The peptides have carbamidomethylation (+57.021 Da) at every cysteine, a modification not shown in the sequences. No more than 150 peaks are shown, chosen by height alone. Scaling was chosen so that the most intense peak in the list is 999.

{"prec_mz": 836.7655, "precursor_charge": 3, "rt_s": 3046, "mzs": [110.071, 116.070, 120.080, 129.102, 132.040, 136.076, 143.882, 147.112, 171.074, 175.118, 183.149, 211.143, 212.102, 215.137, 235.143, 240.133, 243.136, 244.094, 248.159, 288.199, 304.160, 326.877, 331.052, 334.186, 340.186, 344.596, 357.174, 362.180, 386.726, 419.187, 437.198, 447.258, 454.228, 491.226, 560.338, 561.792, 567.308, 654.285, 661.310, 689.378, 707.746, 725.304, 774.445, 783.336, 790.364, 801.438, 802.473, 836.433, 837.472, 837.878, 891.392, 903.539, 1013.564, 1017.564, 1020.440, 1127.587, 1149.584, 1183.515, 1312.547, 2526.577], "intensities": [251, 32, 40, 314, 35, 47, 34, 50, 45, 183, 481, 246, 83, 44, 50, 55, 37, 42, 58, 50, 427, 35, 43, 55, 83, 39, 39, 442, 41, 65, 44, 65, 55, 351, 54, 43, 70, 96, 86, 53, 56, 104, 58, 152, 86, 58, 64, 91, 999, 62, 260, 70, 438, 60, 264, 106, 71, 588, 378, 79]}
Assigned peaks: 147.11 y1 | 248.16 y2 | 447.26 y4 | 560.34 y5 | 689.38 y6 | 802.47 y7 | 1013.56 y9 | 1127.59 y10 | 1149.58 y20^2 | 211.14 b2 | 340.19 b3 | 454.23 b4 | 567.31 b5 | 129.10 y1-18 | 116.07 y2-17^2 | 437.20 b4-17 | 183.15 a2 | 357.17 internal-LEN
Top hit: PLENLEEEGLEKNPNLELAQTK
Confidence in the match: 99%
Mods: none
Calculated mass: 2507.2755 Da
Matched intensity: 28%
Bonds covered: 12 of 21
Taxon: Apis mellifera
Neutral mass: 2507.275 Da

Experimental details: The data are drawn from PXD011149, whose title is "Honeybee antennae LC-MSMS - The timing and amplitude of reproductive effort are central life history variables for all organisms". Species of origin: Apis mellifera. Proteins were subjected to digestion with trypsin. Note that the instrument was Q Exactive.